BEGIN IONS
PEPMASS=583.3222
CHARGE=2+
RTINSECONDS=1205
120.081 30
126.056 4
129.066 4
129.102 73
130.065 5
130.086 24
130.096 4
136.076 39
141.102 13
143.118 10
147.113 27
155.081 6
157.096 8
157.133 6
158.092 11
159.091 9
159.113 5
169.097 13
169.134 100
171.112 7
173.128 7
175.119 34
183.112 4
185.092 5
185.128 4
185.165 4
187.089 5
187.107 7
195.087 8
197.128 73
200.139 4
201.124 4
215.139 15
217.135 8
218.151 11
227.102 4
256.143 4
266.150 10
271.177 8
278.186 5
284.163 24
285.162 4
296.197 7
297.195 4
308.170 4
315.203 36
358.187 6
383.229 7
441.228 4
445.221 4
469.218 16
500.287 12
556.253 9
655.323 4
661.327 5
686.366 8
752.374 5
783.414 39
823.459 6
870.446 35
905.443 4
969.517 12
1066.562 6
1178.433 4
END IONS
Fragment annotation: y1-H2O (129.102), y1-NH3 (130.086), int. PA-CO (141.102), y1 (147.113), int. SP-CO (157.096), Imm-W (159.091), int. VS-CO (159.113), int. PA (169.097), a2 (169.134), int. SP (185.092), int. VS (187.107), b2 (197.128), y2-H2O (200.139), y2-NH3 (201.124), y2 (218.151), int. PVS-H2O (266.150), b3-H2O (278.186), int. PVS (284.163), b3 (296.197), y3-H2O (297.195), y3 (315.203), b4 (383.229), int. PWGQ (469.218), y5 (500.287), y6 (686.366), y7 (783.414), y8 (870.446), y9 (969.517), y10 (1066.562)
Peptide candidates:
1) VPVSPWGQPAK (confidence 99%)
Modified residues: none
Calculated mass: 1164.6291 Da
Explained intensity: 67%
Backbone bonds with an ion: 9 of 10
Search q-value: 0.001
Order not fixed by the main ion series: G7-Q8

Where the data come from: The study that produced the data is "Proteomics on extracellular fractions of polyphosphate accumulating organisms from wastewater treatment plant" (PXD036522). Experimental condition: organism: polyphosphate accumulating organism enrichment (Ca. Accumulibacter, Dechloromonas); material: extracellular polymeric substances of enrichment biomass; treatment: 13C-acetate labelling; medium: mineral medium with acetate and yeast extract; setting: anaerobic-aerobic sequencing batch reactor, end of aerobic phase; extract: alkaline EPS extraction (0.1 M NaOH, 80 °C). Proteins were cut into peptides with trypsin. The spectra come from Q Exactive, and fragmentation was by HCD.